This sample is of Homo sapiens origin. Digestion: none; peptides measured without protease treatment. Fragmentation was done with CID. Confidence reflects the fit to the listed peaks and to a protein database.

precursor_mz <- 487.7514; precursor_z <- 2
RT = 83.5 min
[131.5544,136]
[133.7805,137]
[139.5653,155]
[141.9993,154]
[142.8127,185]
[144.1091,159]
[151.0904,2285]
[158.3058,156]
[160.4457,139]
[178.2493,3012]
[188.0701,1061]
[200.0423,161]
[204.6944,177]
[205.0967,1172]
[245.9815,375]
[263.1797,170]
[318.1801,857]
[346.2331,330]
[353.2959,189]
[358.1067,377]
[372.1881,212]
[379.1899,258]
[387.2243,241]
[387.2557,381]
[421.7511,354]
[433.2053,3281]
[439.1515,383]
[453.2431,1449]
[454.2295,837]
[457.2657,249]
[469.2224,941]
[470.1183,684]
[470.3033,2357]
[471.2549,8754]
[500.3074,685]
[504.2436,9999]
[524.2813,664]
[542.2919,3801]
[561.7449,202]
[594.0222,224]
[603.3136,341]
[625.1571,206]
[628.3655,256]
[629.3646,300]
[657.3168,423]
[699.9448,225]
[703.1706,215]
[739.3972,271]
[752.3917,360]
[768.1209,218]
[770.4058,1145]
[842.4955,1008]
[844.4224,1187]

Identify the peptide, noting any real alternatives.
ASVNVADLW (0.99)

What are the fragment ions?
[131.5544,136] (?)
[133.7805,137] (?)
[139.5653,155] (?)
[141.9993,154] (?)
[142.8127,185] (?)
[144.1091,159] (?)
[151.0904,2285] (?)
[158.3058,156] (?)
[160.4457,139] (?)
[178.2493,3012] (?)
[188.0701,1061] (?)
[200.0423,161] (?)
[204.6944,177] (?)
[205.0967,1172] (y1)
[245.9815,375] (?)
[263.1797,170] (?)
[318.1801,857] (y2)
[346.2331,330] (?)
[353.2959,189] (?)
[358.1067,377] (?)
[372.1881,212] (b4)
[379.1899,258] (?)
[387.2243,241] (?)
[387.2557,381] (?)
[421.7511,354] (?)
[433.2053,3281] (y3)
[439.1515,383] (?)
[453.2431,1449] (b5-H2O)
[454.2295,837] (b5-NH3)
[457.2657,249] (?)
[469.2224,941] (?)
[470.1183,684] (?)
[470.3033,2357] (?)
[471.2549,8754] (b5)
[500.3074,685] (?)
[504.2436,9999] (y4)
[524.2813,664] (b6-H2O)
[542.2919,3801] (b6)
[561.7449,202] (?)
[594.0222,224] (?)
[603.3136,341] (y5)
[625.1571,206] (?)
[628.3655,256] (?)
[629.3646,300] (?)
[657.3168,423] (b7)
[699.9448,225] (?)
[703.1706,215] (?)
[739.3972,271] (?)
[752.3917,360] (b8-H2O)
[768.1209,218] (?)
[770.4058,1145] (b8)
[842.4955,1008] (?)
[844.4224,1187] (?)